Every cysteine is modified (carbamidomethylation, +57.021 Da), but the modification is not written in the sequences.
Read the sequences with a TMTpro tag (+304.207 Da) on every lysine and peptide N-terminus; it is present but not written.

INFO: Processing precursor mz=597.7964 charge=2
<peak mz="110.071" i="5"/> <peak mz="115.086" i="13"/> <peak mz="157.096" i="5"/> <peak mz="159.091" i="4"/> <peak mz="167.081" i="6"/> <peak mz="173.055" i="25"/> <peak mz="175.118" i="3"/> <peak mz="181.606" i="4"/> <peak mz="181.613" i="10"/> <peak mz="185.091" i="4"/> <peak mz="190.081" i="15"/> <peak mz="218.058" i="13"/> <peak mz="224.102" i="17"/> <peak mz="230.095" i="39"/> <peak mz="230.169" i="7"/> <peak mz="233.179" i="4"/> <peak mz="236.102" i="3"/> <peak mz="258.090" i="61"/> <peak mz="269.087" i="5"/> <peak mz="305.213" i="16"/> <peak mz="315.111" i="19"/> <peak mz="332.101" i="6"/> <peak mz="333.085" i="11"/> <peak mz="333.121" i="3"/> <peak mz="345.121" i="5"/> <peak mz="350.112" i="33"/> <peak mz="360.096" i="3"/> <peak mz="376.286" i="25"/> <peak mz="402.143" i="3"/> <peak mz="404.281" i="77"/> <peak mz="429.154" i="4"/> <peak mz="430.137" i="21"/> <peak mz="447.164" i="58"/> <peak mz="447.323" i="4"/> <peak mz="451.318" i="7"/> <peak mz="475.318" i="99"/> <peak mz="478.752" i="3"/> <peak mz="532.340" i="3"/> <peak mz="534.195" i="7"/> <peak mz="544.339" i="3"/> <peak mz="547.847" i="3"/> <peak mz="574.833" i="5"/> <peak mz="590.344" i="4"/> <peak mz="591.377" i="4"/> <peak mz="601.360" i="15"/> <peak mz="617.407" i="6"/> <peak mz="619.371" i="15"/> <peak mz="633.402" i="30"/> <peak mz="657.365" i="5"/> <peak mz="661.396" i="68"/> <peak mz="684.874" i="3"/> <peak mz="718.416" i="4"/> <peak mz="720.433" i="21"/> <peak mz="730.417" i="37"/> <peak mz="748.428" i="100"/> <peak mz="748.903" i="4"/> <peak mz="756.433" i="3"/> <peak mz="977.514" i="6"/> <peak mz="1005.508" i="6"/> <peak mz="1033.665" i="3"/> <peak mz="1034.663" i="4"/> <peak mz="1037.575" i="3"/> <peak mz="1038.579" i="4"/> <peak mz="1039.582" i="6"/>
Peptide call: VAWSPCGN (99%)
Intensity explained: 82% | Organism: Homo sapiens | Observed mass: 1193.578 Da | Residues the ladder does not order: G7-N8
Interpreted peaks:
- int SP-CO, 157.096
- Imm-W, 159.091
- int SP-H2O, 167.081
- y(2)-NH3, 173.055
- int SP, 185.091
- y(2), 190.081
- int CG, 218.058
- int PC-CO, 230.095
- int PC, 258.090
- whole tag, 305.213
- int PCG, 315.111
- y(3)-H2O, 332.101
- y(3)-NH3, 333.085
- int SPC, 345.121
- y(3), 350.112
- a(1), 376.286
- int SPCG, 402.143
- b(1), 404.281
- y(4)-H2O, 429.154
- y(4)-NH3, 430.137
- y(4), 447.164
- a(2), 447.323
- b(2), 475.318
- y(5), 534.195
- a(3), 633.402
- b(3), 661.396
- a(4), 720.433
- b(4)-H2O, 730.417
- b(4), 748.428
- a(6), 977.514
- b(6), 1005.508

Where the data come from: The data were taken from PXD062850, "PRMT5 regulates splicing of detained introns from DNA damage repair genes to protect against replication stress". organism=Homo sapiens. Recorded for this sample: material: Merkel cell carcinoma cells. Enzymatic digestion was performed using trypsin. Instrument: Orbitrap Eclipse, HCD.